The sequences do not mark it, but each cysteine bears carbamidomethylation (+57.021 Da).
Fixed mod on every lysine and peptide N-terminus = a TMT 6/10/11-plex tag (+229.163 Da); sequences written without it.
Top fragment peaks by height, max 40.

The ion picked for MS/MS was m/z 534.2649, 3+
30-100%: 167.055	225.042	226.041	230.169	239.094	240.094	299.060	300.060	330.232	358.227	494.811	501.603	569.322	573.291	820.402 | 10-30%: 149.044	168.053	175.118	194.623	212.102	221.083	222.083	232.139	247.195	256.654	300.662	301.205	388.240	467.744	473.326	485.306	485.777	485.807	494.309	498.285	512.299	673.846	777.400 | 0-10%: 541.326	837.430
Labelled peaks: y1+ = 175.118, y3++ = 194.623, internal PGG = 212.102, cleaved tag = 230.169, y2+ = 232.139, y5++ = 300.662, a1+ = 330.232, b1+ = 358.227, y3+ = 388.240, y9-H3PO4++ = 467.744, prec-H3PO4+++ = 501.603, b3+ = 512.299, a4+ = 541.326, b4+ = 569.322, y12-H3PO4++ = 573.291, y8-H3PO4+ = 837.430
Shortlist:
1. QPGGPPAS[Phospho]PDRGR (99%)
Mods: phosphorylation on S8 | Calculated monoisotopic mass: 1599.7722 Da | Precursor mass error: +0.4 ppm | Matched intensity: 41% | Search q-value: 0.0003 | From protein: Flagellar associated protein (CHLRE_12g518050v5, A0A2K3D3W4) | Species: Chlamydomonas reinhardtii | Observed mass: 1599.773 Da

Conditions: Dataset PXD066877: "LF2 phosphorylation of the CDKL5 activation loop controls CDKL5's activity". This sample is of Chlamydomonas reinhardtii origin. Sample conditions: method: TMT 6-plex, Q Exactive Plus. Protein digestion was performed with trypsin. Fragmentation technique: HCD.